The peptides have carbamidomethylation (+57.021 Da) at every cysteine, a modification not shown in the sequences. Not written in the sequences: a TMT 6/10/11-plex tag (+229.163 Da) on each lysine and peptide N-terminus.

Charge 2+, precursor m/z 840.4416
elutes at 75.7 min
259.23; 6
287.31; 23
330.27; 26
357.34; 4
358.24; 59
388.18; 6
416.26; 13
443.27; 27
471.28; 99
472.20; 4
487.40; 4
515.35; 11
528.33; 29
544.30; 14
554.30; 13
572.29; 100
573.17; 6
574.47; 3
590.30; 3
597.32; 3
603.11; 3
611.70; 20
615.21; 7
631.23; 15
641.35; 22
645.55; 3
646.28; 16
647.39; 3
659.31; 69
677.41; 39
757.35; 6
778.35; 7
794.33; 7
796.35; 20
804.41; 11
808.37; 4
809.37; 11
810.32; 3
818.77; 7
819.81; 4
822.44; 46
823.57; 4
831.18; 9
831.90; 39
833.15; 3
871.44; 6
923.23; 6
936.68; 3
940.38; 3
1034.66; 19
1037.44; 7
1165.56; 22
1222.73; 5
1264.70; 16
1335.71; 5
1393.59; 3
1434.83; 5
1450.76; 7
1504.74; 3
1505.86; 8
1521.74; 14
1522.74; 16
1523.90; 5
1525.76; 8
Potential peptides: {"GEVMYNNQGLVAR": "99%"}
Molecular formula: C69[13C]4H119N20[15N]O22S; Monoisotopic mass: 1678.8664 Da; Precursor error: +1.3 ppm; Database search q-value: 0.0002; Protein's organism: Paratrimastix pyriformis; Stretches of unproven order: V3-M4, Q8-G9
Annotation:
mz,ion
259.23,a1
287.31,b1
388.18,a2
416.26,b2
487.40,a3
515.35,b3 or y5
646.28,b4
647.39,b4 13C
757.35,y7
809.37,b5
810.32,b5 13C
831.90,precursor-H2O²⁺
871.44,y8
1034.66,y9
1037.44,b7
1165.56,y10 or b8
1222.73,b9
1264.70,y11
1335.71,b10
1393.59,y12
1434.83,b11
1505.86,b12

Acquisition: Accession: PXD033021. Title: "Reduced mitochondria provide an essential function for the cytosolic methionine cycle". Species: Paratrimastix pyriformis. Sample details: material: cells; tmt channels: differential centrifugation subcellular fractions (LOPIT). The digestion used trypsin. These are CID spectra acquired on Orbitrap Fusion. Low-resolution MS/MS; allow 0.5 m/z on fragment masses.